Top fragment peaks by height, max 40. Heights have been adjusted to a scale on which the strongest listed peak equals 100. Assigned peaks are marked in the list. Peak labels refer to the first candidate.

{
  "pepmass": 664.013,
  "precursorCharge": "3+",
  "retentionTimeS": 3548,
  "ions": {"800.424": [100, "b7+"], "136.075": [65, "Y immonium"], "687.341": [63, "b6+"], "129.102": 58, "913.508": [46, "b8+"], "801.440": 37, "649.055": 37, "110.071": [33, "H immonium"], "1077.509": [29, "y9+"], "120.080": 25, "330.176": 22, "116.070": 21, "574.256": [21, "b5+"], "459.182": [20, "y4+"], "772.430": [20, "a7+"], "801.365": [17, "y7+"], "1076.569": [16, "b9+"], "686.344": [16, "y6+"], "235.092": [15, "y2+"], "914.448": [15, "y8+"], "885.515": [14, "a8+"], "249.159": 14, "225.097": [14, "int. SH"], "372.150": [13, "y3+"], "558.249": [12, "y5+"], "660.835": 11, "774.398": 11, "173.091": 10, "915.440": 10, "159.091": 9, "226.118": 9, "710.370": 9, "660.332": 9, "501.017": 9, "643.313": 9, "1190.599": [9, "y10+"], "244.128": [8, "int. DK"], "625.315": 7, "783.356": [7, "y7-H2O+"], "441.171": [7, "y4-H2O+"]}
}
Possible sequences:
1. SDRNTLIIYLDKVSHSE (99%)
Formula: C86H140N24O30
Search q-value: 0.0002
Source protein: Complement C3 (C3, P01024)

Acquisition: Species sampled: Homo sapiens. Conditions of this sample: material: tumor tissue; clinical group: clear cell renal cell carcinoma; extract: HLA class II peptides (Tü39 and L243 immunoprecipitation). Prep note: protease digestion skipped. Run on LTQ Orbitrap, fragmented with HCD.